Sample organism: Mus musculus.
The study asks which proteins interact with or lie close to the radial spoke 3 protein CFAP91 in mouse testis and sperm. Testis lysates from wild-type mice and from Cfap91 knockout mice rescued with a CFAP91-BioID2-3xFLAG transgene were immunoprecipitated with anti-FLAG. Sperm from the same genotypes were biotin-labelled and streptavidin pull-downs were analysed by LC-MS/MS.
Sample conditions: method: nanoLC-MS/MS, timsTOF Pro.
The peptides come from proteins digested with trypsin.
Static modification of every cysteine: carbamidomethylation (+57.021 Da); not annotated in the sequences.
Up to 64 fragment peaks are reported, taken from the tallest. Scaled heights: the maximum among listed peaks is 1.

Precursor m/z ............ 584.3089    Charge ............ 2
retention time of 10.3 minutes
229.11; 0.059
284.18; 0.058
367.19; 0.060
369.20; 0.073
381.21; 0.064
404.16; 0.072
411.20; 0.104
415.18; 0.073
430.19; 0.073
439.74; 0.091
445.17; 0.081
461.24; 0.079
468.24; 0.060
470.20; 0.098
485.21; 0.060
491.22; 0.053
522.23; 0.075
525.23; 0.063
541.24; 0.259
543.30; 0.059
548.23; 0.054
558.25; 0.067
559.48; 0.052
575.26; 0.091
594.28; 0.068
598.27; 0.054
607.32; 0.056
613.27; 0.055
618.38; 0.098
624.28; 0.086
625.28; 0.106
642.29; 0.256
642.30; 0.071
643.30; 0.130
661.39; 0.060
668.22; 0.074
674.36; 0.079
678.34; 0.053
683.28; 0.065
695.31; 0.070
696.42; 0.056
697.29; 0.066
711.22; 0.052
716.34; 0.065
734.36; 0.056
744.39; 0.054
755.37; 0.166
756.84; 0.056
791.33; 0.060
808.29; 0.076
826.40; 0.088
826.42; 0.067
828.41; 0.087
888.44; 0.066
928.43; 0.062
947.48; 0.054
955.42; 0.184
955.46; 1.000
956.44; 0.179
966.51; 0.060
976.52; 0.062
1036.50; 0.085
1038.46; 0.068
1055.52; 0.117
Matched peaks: y3 at 381.21, y4 at 541.24, y5-H2O at 624.28, y5 at 642.29, y6 at 755.37, y7 at 826.42, y8 at 955.46, y9-H2O at 1036.50
Best match: LVEAITCFSK, probability 99%
Mods: only the fixed ones; Calculated mass: 1166.6005 Da; Mass error: +2.3 ppm; Matched intensity: 32%; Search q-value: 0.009; Source protein: Cilia- and flagella-associated protein 61 (Cfap61, Q8CEL2); Location: 1111-1120; Neutral mass: 1166.603 Da; Order taken from the database: L1-V2, F8-K10